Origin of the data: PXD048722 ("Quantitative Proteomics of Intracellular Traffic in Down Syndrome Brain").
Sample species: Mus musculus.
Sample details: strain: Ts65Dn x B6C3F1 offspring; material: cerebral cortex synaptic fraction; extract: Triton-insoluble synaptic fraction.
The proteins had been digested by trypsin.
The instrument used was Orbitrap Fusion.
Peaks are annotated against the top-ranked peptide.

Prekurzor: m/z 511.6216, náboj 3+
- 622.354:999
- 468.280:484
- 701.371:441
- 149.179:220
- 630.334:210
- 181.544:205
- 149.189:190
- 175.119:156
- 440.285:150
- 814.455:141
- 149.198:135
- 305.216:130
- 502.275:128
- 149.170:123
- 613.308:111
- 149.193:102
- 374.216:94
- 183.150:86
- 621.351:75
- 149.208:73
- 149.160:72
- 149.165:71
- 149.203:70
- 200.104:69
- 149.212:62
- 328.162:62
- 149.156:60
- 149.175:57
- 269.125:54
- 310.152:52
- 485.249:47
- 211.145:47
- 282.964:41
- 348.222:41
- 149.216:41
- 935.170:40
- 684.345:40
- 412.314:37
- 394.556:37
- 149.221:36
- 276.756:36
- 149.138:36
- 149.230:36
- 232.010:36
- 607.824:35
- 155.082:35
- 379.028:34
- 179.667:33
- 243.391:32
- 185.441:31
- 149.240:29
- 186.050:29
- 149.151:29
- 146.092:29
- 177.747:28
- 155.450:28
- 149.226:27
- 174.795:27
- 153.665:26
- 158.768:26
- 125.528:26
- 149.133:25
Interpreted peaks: 622.354 b(3)+, 468.280 b(1)+, 701.371 y(6)+, 630.334 y(5)+, 175.119 y(1)+, 440.285 a(1)+, 814.455 y(7)+, 305.216 cleaved tag, 502.275 y(4)+, 613.308 y(5)-NH3+, 374.216 y(3)+, 183.150 internal-PL-CO, 200.104 internal-AQ, 328.162 internal-AQQ, 485.249 y(4)-NH3+, 211.145 internal-PL, 684.345 y(6)-NH3+, 155.082 internal-PG
Match: (+304.21)-YPGPLAQQAQR
Probability correct: 99%
Alternatives: nothing close
Mods: a TMTpro tag on the N-terminus | Molecular formula: C62[13C]7H110N18[15N]2O19 | Theoretical neutral mass: 1531.8432 Da | Explained intensity: 58% | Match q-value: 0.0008 | Protein match: ELAV-like protein 2 (Elavl2, Q60899) | Species: Mus musculus | Order not fixed by the main ion series: P2-G3, A9-Q10